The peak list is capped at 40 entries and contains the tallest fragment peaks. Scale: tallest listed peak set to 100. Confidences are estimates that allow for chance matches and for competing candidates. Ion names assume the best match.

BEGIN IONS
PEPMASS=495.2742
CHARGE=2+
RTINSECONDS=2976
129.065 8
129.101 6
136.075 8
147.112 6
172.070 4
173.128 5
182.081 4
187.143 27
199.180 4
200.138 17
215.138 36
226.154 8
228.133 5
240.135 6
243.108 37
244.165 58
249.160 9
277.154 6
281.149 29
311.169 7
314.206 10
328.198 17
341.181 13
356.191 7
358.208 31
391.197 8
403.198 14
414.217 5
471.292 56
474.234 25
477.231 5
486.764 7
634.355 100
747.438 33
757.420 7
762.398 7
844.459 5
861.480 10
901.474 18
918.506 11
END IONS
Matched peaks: 147.112: y1 +K | 244.165: y2 +P | 358.208: y3 +N | 471.292: y4 +I | 634.355: y5 +Y | 747.438: y6 +L | 861.480: y7 +N | 918.506: y8 +G | 129.065: b2 +AG | 243.108: b3 +N | 356.191: b4 +L | 129.101: y1-H2O | 226.154: y2-H2O | 341.181: y3-NH3 | 844.459: y7-NH3 | 901.474: y8-NH3 | 328.198: a4 | 486.764: p-NH3++ | 172.070: GN internal | 200.138: NL-CO internal | 228.133: NL internal | 249.160: LY-CO internal | 277.154: LY internal | 391.197: NLY internal | 136.075: imm(Y)
Putative peptide: AGNLYINPK
Certainty: very strong, 99%
Chemical formula: C45H72N12O13; Monoisotopic mass: 988.5342 Da; Cleavages seen: 8 of 8; Precursor neutral mass: 988.534 Da; Order not shown by the fragments: none

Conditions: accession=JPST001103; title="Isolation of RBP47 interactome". Organism: Arabidopsis thaliana. Sample details: material: leaf; extract: anti-GFP immunoprecipitate, on-bead tryptic digest. Digestion: trypsin. Instrument of acquisition: LTQ Orbitrap.